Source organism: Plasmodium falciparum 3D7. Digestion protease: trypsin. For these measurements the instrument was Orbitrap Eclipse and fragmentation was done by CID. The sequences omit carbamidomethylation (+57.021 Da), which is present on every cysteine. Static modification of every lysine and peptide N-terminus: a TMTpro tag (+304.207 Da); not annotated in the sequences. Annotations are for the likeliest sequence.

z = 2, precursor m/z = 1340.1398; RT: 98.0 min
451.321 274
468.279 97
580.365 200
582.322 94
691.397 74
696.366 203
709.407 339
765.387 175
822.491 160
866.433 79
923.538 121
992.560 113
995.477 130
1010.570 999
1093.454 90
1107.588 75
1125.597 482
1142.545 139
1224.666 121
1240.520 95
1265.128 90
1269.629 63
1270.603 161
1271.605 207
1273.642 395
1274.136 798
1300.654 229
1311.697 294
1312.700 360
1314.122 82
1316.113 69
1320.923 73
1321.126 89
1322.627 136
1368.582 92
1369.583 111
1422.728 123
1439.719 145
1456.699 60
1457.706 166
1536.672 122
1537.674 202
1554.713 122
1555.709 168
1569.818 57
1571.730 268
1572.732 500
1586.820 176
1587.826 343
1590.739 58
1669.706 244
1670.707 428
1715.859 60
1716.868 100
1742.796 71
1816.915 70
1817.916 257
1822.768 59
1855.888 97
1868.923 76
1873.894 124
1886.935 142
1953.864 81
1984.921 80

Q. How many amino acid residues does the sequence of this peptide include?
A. Number of residues: 17.

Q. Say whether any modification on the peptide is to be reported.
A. Yes. Modification(s): phosphorylation on S4.

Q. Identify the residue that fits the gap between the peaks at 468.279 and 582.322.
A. It works out to 114.043, which fits asparagine (N) (residue mass 114.043).

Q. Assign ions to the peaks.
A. 1010.57 = y6, 1572.73 = b11-H3PO4 isotope, 1125.60 = y7, 1670.71 = b11 isotope, 1312.70 = y9 isotope, 709.41 = y3, 1311.70 = y9, 451.32 = y1, 1571.73 = b11-H3PO4, 1669.71 = b11, 1271.61 = b8-H3PO4 isotope, 696.37 = b3, 1537.67 = b10-H2O isotope, 580.37 = y2, 1586.82 = y11, 765.39 = b4-H3PO4, 1270.60 = b8-H3PO4, 822.49 = y4, 1142.55 = b7-H3PO4, 995.48 = b6-H3PO4, 1422.73 = y10-NH3, 1536.67 = b10-H2O, 1224.67 = y8, 923.54 = y5, 992.56 = y6-H2O, 1369.58 = b8 isotope, 1716.87 = y12 isotope, 468.28 = b1, 1240.52 = b7, 582.32 = b2, 1368.58 = b8, 1093.45 = b6, 866.43 = b5-H3PO4, 1107.59 = y7-H2O, 691.40 = y3-H2O, 1816.92 = y13, 1715.86 = y12, 1456.70 = b10-H3PO4

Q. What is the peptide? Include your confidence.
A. YNNS[Phospho]TEFQSVDSTIEEK (high, 95%)

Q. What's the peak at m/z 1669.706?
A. m/z 1669.706 = b11; the first 11 residues (YNNSTEFQSVD), charge 1+.

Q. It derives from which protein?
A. Syntaxin, Qa-SNARE family (PF3D7_1104100, Q8IIW1), residues 183 to 199.

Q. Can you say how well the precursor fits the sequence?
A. The calculated value is m/z 1340.1378, and the resulting error is +1.5 ppm.

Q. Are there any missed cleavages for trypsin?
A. None.